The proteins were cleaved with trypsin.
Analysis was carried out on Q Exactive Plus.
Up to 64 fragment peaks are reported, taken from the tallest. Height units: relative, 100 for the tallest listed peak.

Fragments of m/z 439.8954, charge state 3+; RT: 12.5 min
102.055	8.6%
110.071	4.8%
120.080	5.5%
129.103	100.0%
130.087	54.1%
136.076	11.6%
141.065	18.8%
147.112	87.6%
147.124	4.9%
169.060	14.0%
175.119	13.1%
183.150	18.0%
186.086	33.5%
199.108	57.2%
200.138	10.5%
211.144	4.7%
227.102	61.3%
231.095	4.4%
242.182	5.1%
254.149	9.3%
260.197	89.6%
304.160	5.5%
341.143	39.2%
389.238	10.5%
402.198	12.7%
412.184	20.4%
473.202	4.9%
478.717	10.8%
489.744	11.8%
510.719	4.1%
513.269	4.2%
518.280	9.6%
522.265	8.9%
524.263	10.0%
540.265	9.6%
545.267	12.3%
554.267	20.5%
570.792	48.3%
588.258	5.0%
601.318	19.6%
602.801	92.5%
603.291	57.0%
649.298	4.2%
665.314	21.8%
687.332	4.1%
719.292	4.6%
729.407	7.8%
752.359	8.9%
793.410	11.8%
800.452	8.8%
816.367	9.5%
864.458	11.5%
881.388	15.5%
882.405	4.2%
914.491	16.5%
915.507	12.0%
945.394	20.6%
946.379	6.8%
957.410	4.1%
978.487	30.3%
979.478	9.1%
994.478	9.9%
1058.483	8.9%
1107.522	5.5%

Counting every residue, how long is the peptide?
It contains 11 residues.

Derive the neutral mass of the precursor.
Take the m/z, subtract 1.00728, multiply what remains by 3, and you get 1316.664 Da.

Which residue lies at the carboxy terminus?
The residue is lysine (K).

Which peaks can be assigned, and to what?
imm. E (102.055), y1-H2O (129.103), y1-NH3 (130.087), y1 (147.112), a2 (183.150), b2 (211.144), y2 (260.197), int(PEN) (341.143), y3 (389.238), y10^3 (402.198), int(PENA) (412.184), y8^2 (489.744), y4 (518.280), y9-H2O^2 (545.267), y9^2 (554.267), y10-CH4SO^2 (570.792), y5-CH4SO (601.318), y10^2 (602.801), y5 (665.314), y6-CH4SO (729.407), y6 (793.410), y7-CH4SO (800.452), y7 (864.458), y8-CH4SO (914.491), y8 (978.487), b9-CH4SO (994.478), b9 (1058.483), y9 (1107.522)

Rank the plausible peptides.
{"LPENAKM(+15.99)EEIK": "confident, 99%"}